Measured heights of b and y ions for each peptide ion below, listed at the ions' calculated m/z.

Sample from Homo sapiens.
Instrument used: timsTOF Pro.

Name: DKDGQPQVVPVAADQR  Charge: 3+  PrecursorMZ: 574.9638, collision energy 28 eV
303.178(0.605) [y2]; 378.704(0.919) [y7++]; 418.204(0.303) [y3]; 428.238(0.535) [y8++]; 434.712(0.600) [b8++]; 544.236(0.384) [b5]
560.279(0.741) [y5]; 641.289(0.519) [b6]; 659.347(0.687) [y6]; 756.400(1.000) [y7]; 769.348(0.465) [b7]; 855.468(0.395) [y8]
868.416(0.432) [b8]; 954.537(0.524) [y9]; 967.484(0.438) [b9]

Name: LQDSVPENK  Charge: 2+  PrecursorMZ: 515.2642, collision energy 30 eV
261.156(0.700) [y2]; 390.198(0.357) [y3]; 487.251(0.296) [y4]; 586.320(0.311) [y5]; 769.373(1.000) [b7]

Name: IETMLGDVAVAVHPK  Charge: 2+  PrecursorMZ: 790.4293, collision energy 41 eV
243.134(0.248) [b2]; 244.166(0.399) [y2]; 344.182(0.876) [b3]; 381.224(0.899) [y3]; 475.222(0.756) [b4]; 480.293(0.484) [y4]
551.330(0.601) [y5]; 588.306(0.256) [b5]; 645.328(0.198) [b6]; 650.398(0.178) [y6]; 721.436(1.000) [y7]; 760.355(0.380) [b7]
820.504(0.326) [y8]; 859.423(0.364) [b8]; 935.531(0.391) [y9]; 992.552(0.810) [y10]; 1105.636(0.438) [y11]; 1236.677(0.147) [y12]
1336.693(0.043) [b13]; 1337.725(0.050) [y13]

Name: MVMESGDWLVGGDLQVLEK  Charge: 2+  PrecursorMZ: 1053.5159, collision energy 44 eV
491.199(0.898) [b4]; 578.231(0.509) [b5]; 729.451(0.417) [y6]; 750.280(0.694) [b7]; 844.477(0.454) [y7]; 901.499(1.000) [y8]
936.359(0.611) [b8]; 958.520(0.481) [y9]; 1049.443(0.509) [b9]; 1057.589(0.843) [y10]; 1148.511(0.648) [b10]; 1170.673(0.778) [y11]
1356.752(0.556) [y12]

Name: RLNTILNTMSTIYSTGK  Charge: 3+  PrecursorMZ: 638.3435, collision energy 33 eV
384.235(0.470) [b3]; 385.208(0.658) [y7++]; 392.214(0.074) [y4]; 485.283(0.510) [b4]; 555.277(1.000) [y5]; 598.367(0.738) [b5]
668.361(0.383) [y6]; 711.451(0.953) [b6]; 825.494(0.376) [b7]; 856.441(0.711) [y8]; 878.961(0.618) [y16++]; 926.542(0.537) [b8]
987.482(0.550) [y9]; 1144.614(0.403) [b10]

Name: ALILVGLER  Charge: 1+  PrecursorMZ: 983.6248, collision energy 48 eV
411.297(1.000) [b4]; 474.267(0.898) [y4]; 510.365(0.500) [b5]; 567.386(0.663) [b6]; 809.513(1.000) [b8]

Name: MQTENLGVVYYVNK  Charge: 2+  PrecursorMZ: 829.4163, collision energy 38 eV
261.156(0.955) [y2]; 361.154(0.676) [b3]; 490.197(0.775) [b4]; 523.287(1.000) [y4]; 785.419(0.162) [y6]; 884.488(0.549) [y7]
941.509(0.216) [y8]; 1297.679(0.180) [y11]; 1398.726(0.496) [y12]